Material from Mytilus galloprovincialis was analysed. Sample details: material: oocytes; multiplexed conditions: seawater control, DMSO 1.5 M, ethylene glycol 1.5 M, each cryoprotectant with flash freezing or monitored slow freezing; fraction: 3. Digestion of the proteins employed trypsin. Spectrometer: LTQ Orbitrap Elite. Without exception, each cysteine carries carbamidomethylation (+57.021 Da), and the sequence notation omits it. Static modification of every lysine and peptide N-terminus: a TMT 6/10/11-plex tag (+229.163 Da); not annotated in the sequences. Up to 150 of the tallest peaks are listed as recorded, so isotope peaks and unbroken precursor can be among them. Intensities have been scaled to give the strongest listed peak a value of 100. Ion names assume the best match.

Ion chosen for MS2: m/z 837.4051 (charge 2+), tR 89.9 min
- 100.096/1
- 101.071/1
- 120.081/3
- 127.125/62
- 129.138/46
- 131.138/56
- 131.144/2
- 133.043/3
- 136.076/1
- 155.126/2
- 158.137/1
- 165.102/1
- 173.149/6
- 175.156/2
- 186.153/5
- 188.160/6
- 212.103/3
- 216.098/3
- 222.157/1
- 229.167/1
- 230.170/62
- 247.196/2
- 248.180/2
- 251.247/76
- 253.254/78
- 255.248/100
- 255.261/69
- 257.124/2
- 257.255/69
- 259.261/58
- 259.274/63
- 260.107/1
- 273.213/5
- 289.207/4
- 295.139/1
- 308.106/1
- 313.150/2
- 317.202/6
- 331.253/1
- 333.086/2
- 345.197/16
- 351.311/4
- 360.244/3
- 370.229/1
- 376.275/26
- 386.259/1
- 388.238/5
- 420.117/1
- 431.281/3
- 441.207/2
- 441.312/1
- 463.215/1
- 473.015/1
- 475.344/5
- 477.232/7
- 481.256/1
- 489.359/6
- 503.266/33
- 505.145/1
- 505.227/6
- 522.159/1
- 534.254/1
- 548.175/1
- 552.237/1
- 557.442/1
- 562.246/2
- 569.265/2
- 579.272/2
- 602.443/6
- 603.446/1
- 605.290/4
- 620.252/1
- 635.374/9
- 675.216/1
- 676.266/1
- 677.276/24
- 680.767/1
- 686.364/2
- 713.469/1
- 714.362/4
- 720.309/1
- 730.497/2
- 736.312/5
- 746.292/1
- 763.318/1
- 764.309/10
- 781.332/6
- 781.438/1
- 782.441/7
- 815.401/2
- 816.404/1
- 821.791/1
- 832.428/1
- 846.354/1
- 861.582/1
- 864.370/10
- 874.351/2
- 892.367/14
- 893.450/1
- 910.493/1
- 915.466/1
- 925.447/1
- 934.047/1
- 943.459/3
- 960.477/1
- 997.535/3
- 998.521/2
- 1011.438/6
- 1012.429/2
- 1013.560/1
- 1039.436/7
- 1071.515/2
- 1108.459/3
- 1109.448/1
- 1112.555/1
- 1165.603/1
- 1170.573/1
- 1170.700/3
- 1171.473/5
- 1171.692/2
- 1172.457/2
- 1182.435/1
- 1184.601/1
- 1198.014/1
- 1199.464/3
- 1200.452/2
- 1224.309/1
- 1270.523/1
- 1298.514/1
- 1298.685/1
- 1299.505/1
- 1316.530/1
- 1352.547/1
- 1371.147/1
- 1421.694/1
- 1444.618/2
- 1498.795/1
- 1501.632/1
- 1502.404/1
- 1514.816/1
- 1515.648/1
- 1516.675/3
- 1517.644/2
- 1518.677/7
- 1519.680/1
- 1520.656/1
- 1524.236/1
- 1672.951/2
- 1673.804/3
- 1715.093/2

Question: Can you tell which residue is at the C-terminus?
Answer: Lysine, K.

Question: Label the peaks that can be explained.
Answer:
376.275	y1+ +K
475.344	y2+ +V
635.374	y3+ +C
782.441	y4+ +F
910.493	y5+ +Q
997.535	y6+ +S
1112.555	y7+ +D
345.197	b1+ +D
505.227	b2+ +C
562.246	b3+ +G
677.276	b4+ +D
764.309	b5+ +S
892.367	b6+ +Q
1039.436	b7+ +F
1199.464	b8+ +C
746.292	b5-H2O+
874.351	b6-H2O+
1182.435	b8-NH3+
317.202	a1+
477.232	a2+
534.254	a3+
736.312	a5+
864.370	a6+
1011.438	a7+
1171.473	a8+
1673.804	precursor+
101.071	imm Q
120.081	imm F
133.043	imm C(cam)
230.170	whole tag
127.125	reporter ion
129.138	reporter ion
131.138	reporter ion
131.144	reporter ion

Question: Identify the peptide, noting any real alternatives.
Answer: DCGDSQFCVK (prob. 99%)

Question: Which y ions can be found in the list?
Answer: y1, y2, y3, y4, y5, y6 and y7.

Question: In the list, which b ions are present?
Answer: b1, b2, b3, b4, b5, b6, b7 and b8.

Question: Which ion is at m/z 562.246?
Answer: m/z 562.246, ion b3+, the first 3 residues (DCG), charge 1+.